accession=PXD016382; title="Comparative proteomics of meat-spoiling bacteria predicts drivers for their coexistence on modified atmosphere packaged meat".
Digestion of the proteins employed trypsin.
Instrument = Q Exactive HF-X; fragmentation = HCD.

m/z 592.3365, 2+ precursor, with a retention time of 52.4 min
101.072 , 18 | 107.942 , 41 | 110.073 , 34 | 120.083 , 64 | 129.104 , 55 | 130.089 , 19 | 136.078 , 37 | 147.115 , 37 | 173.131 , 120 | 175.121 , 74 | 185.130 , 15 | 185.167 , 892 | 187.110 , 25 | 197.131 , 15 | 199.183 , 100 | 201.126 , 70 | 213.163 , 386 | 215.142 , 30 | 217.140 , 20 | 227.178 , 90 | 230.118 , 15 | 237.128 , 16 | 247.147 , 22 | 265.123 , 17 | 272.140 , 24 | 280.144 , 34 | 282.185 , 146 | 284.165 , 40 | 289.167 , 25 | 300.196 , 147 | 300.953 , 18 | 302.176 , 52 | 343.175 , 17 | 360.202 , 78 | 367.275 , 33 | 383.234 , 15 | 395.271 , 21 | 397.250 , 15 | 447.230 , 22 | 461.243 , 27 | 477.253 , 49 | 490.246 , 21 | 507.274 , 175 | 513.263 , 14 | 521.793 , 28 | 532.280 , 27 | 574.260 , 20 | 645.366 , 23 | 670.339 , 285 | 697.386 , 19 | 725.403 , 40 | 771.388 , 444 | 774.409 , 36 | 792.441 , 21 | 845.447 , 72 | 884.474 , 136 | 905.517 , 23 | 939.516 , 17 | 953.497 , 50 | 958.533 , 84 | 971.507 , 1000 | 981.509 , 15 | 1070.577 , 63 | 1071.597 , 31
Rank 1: LVSLTYFANR
Reliability: 99%
Next best: n/a
Modified residues: none; Elemental formula: C55H86N14O15; Calculated mass: 1182.6397 Da; Precursor mass error: +15.8 ppm; Bonds covered: 9 of 9
Peak identities: 971.507 (y8+) | 185.167 (a2+) | 771.388 (y6+) | 213.163 (b2+) | 670.339 (y5+) | 507.274 (y4+) | 300.196 (b3+) | 282.185 (b3-H2O+) | 884.474 (y7+) | 173.131 (int SL-CO) | 360.202 (y3+) | 175.121 (y1+) | 201.126 (int SL) | 120.083 (Imm-F) | 1070.577 (y9+) | 302.176 (int SLT) | 953.497 (y8-H2O+) | 477.253 (y8-H2O++) | 284.165 (int SLT-H2O) | 136.078 (Imm-Y) | 215.142 (int LT) | 187.110 (int VS) | 289.167 (y2+) | 272.140 (y2-NH3+) | 490.246 (y4-NH3+) | 395.271 (b4-H2O+) | 343.175 (y3-NH3+) | 265.123 (int TY) | 237.128 (int TY-CO) | 197.131 (int LT-H2O)